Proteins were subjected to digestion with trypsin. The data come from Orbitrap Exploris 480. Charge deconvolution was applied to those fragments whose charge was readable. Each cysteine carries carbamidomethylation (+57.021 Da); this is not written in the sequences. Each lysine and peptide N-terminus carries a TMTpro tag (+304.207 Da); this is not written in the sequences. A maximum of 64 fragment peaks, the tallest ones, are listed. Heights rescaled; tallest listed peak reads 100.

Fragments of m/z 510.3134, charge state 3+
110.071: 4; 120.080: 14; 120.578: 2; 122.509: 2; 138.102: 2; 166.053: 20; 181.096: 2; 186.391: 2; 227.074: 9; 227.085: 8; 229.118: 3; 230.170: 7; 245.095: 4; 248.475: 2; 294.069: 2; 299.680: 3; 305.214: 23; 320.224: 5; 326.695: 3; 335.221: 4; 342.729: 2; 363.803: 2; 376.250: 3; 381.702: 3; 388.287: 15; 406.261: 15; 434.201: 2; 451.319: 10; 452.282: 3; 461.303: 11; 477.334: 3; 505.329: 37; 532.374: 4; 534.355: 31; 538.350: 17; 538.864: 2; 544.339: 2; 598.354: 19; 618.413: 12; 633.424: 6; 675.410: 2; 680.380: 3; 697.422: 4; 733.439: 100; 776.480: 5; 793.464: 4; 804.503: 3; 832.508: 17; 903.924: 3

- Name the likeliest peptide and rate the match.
  1) TVLDVVKM[+15.9949]	99%

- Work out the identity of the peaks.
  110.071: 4 [unassigned]; 120.080: 14 [unassigned]; 120.578: 2 [unassigned]; 122.509: 2 [unassigned]; 138.102: 2 [unassigned]; 166.053: 20 [y1]; 181.096: 2 [unassigned]; 186.391: 2 [unassigned]; 227.074: 9 [unassigned]; 227.085: 8 [unassigned]; 229.118: 3 [int. LD]; 230.170: 7 [unassigned]; 245.095: 4 [unassigned]; 248.475: 2 [unassigned]; 294.069: 2 [unassigned]; 299.680: 3 [y2²⁺]; 305.214: 23 [intact tag]; 320.224: 5 [unassigned]; 326.695: 3 [unassigned]; 335.221: 4 [unassigned]; 342.729: 2 [unassigned]; 363.803: 2 [unassigned]; 376.250: 3 [unassigned]; 381.702: 3 [unassigned]; 388.287: 15 [unassigned]; 406.261: 15 [b1]; 434.201: 2 [unassigned]; 451.319: 10 [unassigned]; 452.282: 3 [unassigned]; 461.303: 11 [unassigned]; 477.334: 3 [a2]; 505.329: 37 [b2]; 532.374: 4 [int. VK]; 534.355: 31 [y2-CH4SO]; 538.350: 17 [unassigned]; 538.864: 2 [unassigned]; 544.339: 2 [unassigned]; 598.354: 19 [y2]; 618.413: 12 [b3]; 633.424: 6 [y3-CH4SO]; 675.410: 2 [unassigned]; 680.380: 3 [unassigned]; 697.422: 4 [y3]; 733.439: 100 [b4]; 776.480: 5 [unassigned]; 793.464: 4 [unassigned]; 804.503: 3 [unassigned]; 832.508: 17 [b5]; 903.924: 3 [unassigned]

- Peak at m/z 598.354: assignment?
  That's y2 at m/z 598.354, in other words the last 2 residues (KM), charge 1+.

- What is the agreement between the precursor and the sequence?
  The calculated value is m/z 510.3137, and the resulting error is -0.5 ppm.

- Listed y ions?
  y1, y2 and y3.

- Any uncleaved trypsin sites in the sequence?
  1 found, after K7.